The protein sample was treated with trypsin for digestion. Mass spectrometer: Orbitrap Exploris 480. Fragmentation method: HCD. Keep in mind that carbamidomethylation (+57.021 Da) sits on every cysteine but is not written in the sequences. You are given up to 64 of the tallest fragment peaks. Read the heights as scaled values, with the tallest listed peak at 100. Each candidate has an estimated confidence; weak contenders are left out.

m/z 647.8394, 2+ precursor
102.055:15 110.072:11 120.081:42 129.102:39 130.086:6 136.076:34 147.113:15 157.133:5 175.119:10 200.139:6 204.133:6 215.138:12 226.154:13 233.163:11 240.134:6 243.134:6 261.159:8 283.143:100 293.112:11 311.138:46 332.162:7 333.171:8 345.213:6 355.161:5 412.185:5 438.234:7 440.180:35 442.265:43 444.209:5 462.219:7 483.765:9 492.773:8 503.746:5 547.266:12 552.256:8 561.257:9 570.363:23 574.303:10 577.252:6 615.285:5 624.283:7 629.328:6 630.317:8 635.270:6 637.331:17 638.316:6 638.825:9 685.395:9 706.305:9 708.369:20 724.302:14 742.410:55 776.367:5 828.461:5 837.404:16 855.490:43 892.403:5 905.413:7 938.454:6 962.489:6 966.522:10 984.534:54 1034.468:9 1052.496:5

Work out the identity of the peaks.
y1 +K	147.113
y3 +PT	345.213
y4 +P	442.265
y5 +K	570.363
y7 +GD	742.410
y8 +L	855.490
y9 +E	984.534
y9^2+	492.773
y10^2+ +Y	574.303
b2 +FY	311.138
b3 +E	440.180
y1-18	129.102
y1-17	130.086
y9-18	966.522
y9-18^2+	483.765
a2	283.143
a3	412.185
precursor-18^2+	638.825
int. EL-28	215.138
int. KP	226.154
int. EL	243.134
int. YE	293.112
int. DKPP	438.234
Imm-E	102.055
Imm-F	120.081
Imm-Y	136.076

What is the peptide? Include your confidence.
  FYELGDKPPTK: 99%

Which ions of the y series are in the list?
y1, y3, y4, y5, y7, y8, y9 and y10.

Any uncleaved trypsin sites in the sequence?
None.

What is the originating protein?
Guanine/cytosine deaminase (RL2287, Q1MGY8, Rhizobium johnstonii), residues 69 to 79 (shared; other genes: 12).